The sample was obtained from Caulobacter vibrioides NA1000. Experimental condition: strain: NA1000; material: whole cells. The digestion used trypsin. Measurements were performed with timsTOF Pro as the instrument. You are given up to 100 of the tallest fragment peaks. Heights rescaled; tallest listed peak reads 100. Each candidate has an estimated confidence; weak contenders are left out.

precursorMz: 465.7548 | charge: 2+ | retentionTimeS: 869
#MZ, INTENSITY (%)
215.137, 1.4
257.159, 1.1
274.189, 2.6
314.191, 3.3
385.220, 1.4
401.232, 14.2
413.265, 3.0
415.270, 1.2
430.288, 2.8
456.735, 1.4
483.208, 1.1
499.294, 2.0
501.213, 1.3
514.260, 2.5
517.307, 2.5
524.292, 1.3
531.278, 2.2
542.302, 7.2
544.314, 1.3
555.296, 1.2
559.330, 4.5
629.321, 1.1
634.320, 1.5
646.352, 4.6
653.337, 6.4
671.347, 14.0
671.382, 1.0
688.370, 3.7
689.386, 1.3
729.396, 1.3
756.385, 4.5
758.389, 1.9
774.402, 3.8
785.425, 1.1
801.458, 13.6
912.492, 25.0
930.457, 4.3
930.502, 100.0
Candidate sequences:
#1 ELEEVRR | 99%
PTMs: none; Calculated monoisotopic mass: 929.4930 Da; Measured neutral mass: 929.495 Da; Order not fixed by the main ion series: V5-R6
Ion assignments: 215.137 is a2 | 314.191 is y2-NH3 | 385.220 is internal EVR | 401.232 is y6++ | 413.265 is y3-NH3 | 430.288 is y3 | 483.208 is b4-H2O | 514.260 is internal EEVR | 542.302 is y4-NH3 | 559.330 is y4 | 671.347 is y5-NH3 | 688.370 is y5 | 756.385 is b6 | 801.458 is y6 | 930.502 is precursor